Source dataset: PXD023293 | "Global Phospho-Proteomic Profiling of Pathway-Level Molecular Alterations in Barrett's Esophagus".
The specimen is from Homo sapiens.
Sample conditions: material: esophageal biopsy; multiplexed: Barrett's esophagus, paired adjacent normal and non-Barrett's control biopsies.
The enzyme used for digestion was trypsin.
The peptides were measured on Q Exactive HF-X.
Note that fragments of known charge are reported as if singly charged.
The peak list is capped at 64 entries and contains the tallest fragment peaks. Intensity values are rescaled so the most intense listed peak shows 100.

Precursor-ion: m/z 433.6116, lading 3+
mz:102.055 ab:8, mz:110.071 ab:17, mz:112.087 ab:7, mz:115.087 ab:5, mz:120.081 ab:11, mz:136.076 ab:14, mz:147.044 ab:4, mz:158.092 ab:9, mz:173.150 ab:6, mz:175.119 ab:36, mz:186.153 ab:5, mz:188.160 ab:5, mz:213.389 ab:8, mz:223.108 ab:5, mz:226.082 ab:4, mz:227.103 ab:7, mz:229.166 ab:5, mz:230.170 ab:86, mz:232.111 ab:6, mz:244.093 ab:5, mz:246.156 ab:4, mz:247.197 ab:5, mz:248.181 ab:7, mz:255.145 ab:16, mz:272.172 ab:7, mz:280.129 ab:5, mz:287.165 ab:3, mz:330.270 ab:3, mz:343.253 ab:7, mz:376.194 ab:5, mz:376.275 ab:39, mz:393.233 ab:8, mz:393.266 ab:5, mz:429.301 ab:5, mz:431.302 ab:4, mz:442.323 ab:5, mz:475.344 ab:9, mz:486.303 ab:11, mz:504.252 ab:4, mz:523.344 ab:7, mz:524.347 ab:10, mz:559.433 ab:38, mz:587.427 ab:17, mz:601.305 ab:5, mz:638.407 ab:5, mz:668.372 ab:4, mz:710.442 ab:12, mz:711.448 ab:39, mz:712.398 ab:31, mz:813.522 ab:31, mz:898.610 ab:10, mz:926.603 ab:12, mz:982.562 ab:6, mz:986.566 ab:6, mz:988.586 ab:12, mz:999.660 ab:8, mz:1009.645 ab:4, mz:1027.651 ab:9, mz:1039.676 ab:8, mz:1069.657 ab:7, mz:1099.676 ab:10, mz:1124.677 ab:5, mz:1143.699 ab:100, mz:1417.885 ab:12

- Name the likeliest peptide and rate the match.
  (+229.16)-K(+229.16)PEITPR
Posterior probability: 98%

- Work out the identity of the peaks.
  {"y1 +R": 175.119, "y2 +P": 272.172, "y4 +IT": 486.303, "y6 +PE": 712.398, "b1 +(+229.16)-K(+229.16)": 587.427, "b3 +PE": 813.522, "b4 +I": 926.603, "b5 +T": 1027.651, "y1-NH3": 158.092, "y2-NH3": 255.145, "b5-H2O": 1009.645, "a1": 559.433, "a4": 898.610, "a5": 999.660, "Imm-E": 102.055, "Imm-R-NH3": 112.087, "intact tag": 230.170}

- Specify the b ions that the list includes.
  b1, b3, b4 and b5.

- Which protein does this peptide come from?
  SH3 domain-containing protein 19 (SH3D19, Q5HYK7), residues 34 to 40.

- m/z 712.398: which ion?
  You are looking at y6 at m/z 712.398, which corresponds to the last 6 residues (PEITPR), charge 1+.

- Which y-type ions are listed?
  y1, y2, y4 and y6.